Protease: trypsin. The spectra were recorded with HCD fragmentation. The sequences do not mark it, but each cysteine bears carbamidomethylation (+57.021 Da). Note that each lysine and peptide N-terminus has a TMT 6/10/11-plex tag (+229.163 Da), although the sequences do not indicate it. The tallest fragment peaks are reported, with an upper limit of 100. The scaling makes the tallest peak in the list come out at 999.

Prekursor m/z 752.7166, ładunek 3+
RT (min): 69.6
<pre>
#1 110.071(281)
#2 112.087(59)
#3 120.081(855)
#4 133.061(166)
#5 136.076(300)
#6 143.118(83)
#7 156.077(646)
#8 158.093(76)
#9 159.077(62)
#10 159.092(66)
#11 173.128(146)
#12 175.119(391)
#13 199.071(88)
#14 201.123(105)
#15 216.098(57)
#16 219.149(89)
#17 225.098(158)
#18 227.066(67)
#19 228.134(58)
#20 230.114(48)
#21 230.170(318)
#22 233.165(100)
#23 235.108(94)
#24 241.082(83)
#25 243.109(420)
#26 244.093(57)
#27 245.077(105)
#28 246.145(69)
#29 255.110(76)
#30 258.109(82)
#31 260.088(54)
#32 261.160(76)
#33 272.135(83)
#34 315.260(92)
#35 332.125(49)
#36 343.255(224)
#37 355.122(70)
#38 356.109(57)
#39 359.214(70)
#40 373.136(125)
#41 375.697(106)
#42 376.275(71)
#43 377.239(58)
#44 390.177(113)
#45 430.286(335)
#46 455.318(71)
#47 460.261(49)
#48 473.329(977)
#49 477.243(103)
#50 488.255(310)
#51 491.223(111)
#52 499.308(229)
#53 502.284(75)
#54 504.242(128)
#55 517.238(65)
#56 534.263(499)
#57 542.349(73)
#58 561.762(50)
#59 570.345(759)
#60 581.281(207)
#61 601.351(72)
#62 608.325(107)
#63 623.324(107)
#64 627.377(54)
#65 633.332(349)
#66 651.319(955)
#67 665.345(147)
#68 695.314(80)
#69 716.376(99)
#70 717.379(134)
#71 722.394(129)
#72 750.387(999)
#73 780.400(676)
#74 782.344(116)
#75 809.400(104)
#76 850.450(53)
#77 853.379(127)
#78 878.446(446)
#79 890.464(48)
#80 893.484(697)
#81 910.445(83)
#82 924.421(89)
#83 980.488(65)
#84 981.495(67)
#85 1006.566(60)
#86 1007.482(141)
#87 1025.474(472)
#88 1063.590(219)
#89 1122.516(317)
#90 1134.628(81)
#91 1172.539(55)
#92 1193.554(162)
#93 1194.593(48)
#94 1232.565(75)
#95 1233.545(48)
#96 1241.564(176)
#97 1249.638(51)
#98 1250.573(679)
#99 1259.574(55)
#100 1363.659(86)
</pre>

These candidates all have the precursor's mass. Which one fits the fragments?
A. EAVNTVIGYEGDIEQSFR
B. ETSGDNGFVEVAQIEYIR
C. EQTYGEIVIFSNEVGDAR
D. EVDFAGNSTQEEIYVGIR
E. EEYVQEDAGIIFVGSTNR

Answer E: EEYVQEDAGIIFVGSTNR. Per candidate, the matched b and y ions number 2 for A, 3 for B, 2 for C, 2 for D and 19 for E.

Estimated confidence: 99%
Assignments:
112.087  R-NH3 immonium
120.081  F immonium
136.076  Y immonium
158.093  y1-NH3
175.119  y1
216.098  int TN
227.066  int ED-H2O
228.134  int VQ
230.114  int QE-CO
230.170  cleaved tag
233.165  int IF-CO
244.093  int DAG
245.077  int ED
258.109  int QE
261.160  int IF
272.135  y2-NH3
355.122  int QED-H2O
359.214  b1
373.136  int QED
460.261  a2
477.243  y4
488.255  b2
517.238  y5-NH3
534.263  y5
623.324  a3
633.332  y6
651.319  b3
722.394  a4
750.387  b4
780.400  y7
850.450  a5
878.446  b5
893.484  y8
1006.566  y9
1007.482  b6
1063.590  y10
1122.516  b7
1134.628  y11
1193.554  b8
1232.565  b9-H2O
1233.545  b9-NH3
1250.573  b9
1363.659  b10